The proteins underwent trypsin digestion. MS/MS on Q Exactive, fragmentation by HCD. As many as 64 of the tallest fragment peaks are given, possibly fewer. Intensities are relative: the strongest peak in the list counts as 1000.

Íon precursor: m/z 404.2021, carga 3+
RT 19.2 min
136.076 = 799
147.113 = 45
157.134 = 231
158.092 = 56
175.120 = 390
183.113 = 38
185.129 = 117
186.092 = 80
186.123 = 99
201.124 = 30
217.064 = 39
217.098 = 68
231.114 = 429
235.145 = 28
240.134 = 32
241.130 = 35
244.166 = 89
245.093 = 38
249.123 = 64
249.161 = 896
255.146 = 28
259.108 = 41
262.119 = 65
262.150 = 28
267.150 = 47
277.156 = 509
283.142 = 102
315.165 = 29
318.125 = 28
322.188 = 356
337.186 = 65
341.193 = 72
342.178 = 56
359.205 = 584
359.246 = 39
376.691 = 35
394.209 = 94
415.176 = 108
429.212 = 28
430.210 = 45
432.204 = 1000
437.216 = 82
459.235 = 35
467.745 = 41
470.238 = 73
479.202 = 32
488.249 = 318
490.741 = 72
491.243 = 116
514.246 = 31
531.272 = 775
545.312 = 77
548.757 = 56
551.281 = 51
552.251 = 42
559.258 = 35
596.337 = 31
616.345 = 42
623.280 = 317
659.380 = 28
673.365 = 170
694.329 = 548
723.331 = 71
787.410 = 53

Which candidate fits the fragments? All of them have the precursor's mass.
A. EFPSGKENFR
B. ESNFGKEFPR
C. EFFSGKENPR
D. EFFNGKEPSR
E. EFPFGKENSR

D = EFFNGKEPSR. Matched b and y ion counts: 4 for A, 1 for B, 4 for C, 10 for D and 3 for E.

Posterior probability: 99%
Fragment annotation: 158.092 is y1-NH3, 175.120 is y1, 249.123 is a2, 259.108 is b2-H2O, 262.150 is y2, 315.165 is internal GKE, 337.186 is y6²⁺, 341.193 is y3-H2O, 342.178 is y3-NH3, 359.205 is y3, 394.209 is y7²⁺, 429.212 is internal NGKE, 459.235 is y8-NH3²⁺, 467.745 is y8²⁺, 470.238 is y4-H2O, 488.249 is y4, 616.345 is y5, 673.365 is y6, 787.410 is y7